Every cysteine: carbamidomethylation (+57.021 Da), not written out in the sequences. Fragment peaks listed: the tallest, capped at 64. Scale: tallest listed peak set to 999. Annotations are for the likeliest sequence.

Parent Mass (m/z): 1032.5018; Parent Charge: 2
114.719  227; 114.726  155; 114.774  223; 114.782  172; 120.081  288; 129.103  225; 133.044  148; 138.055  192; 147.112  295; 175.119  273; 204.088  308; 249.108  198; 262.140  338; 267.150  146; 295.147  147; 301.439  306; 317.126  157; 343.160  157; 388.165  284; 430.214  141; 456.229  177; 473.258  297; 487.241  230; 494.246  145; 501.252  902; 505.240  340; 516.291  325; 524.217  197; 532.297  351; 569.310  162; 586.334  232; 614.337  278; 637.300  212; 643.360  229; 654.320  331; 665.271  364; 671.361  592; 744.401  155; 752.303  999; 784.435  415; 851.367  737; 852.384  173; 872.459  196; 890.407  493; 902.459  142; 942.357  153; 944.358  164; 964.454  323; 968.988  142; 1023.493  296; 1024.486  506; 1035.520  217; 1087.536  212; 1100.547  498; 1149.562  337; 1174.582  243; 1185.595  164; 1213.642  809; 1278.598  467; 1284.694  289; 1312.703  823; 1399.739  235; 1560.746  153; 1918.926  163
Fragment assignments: y1 (147.112), y2 (262.140), y4 (505.240), y5 (665.271), y6 (752.303), y7 (851.367), y8 (964.454), y10 (1174.582), b8 (890.407), b9^2 (494.246), b10 (1100.547), b11 (1213.642), b12 (1312.703), b13 (1399.739), y1-H2O (129.103), y3-H2O (430.214), prec-H2O^2 (1023.493), F immonium (120.081), C(cam) immonium (133.044)
Interpretation: RFSPNSSNPIIVSCGWDK (confidence 0.99)
Elemental formula: C90H138N26O28S; Explained intensity: 40%; Backbone bonds with an ion: 9 of 17; From protein: Small ribosomal subunit protein RACK1 (gnb2l1, O42248); Location: 155-172; Specificity: one end was not made by the enzyme

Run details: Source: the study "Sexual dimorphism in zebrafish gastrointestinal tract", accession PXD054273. The sample originates from Danio rerio. Label-free proteomics of the zebrafish gastrointestinal tract to identify proteins underlying sexual dimorphism in digestion, absorption and drug metabolism. The sample: material: gastrointestinal tract. Protein digestion was performed with trypsin. MS2 spectra: HCD, acquired on Q Exactive HF.